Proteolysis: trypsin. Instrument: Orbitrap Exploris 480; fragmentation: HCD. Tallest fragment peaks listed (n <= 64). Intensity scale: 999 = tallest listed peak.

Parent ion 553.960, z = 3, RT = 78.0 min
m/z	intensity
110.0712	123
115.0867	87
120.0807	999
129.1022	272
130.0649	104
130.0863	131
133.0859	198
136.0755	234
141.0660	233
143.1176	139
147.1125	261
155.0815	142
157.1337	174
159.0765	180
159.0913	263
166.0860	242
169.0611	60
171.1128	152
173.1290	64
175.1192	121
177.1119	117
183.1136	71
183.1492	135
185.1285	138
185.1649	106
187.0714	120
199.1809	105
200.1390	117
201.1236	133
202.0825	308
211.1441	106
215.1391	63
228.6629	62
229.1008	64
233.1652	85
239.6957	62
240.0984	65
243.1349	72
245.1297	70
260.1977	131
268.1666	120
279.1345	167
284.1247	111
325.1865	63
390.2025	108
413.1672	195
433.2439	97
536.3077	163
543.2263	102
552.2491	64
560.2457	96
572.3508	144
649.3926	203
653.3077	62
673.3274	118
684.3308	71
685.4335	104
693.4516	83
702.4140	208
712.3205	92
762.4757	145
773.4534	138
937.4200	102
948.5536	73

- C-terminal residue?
  The residue is lysine (K).

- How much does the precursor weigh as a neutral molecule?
  The m/z less the proton mass (1.00728), all multiplied by 3, is 1658.858 Da.

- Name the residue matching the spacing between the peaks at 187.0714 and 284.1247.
  gap=97.0533; residue=proline (P); residue mass=97.0528

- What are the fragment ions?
  120.0807 imm(F), 129.1022 y1-H2O, 130.0863 y1-NH3, 147.1125 y1, 159.0765 a2, 159.0913 imm(W), 169.0611 b2-H2O, 187.0714 b2, 260.1977 y2, 284.1247 b3, 390.2025 int LFE, 413.1672 int EPGE, 536.3077 y4, 649.3926 y5, 712.3205 b7, 762.4757 y6, 948.5536 y7

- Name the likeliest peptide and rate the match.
  GEPGEELWLLFELK
Confidence in the match: 0.99